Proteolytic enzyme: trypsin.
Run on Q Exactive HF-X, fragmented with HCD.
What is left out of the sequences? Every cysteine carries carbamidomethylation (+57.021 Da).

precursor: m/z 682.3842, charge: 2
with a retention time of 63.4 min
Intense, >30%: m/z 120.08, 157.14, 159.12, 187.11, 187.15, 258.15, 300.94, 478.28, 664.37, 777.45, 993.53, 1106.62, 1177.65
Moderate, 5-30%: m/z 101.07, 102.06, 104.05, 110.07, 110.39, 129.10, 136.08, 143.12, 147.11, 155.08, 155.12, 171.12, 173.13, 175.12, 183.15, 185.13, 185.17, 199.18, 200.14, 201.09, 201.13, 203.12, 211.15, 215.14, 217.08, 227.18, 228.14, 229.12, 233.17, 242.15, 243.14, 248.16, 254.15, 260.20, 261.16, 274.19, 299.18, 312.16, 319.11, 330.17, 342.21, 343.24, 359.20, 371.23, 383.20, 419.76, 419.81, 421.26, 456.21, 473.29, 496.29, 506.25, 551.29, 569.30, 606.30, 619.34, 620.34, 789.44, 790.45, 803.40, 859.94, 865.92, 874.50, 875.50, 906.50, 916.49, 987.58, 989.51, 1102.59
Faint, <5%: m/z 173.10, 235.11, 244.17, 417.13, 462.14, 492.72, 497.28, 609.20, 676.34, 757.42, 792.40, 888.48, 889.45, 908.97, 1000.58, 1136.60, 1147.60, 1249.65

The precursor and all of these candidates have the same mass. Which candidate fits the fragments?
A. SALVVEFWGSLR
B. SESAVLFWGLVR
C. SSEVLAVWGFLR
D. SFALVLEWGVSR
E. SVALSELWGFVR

E, which is SVALSELWGFVR.

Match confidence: firm, 99%
Fragment matches:
102.06 → immonium E
120.08 → immonium F
143.12 → int. VA-CO
157.14 → int. AL-CO
159.12 → a2
171.12 → int. VA
173.13 → int. LS-CO
175.12 → y1
185.13 → int. AL
187.11 → b2
201.13 → int. LS
215.14 → int. EL-CO
217.08 → int. SE
243.14 → int. EL
258.15 → b3
274.19 → y2
312.16 → int. LSE-H2O
330.17 → int. LSE
343.24 → a4
371.23 → b4
421.26 → y3
478.28 → y4
569.30 → b6-H2O
664.37 → y5
777.45 → y6
888.48 → y7-H2O
906.50 → y7
993.53 → y8
1106.62 → y9
1177.65 → y10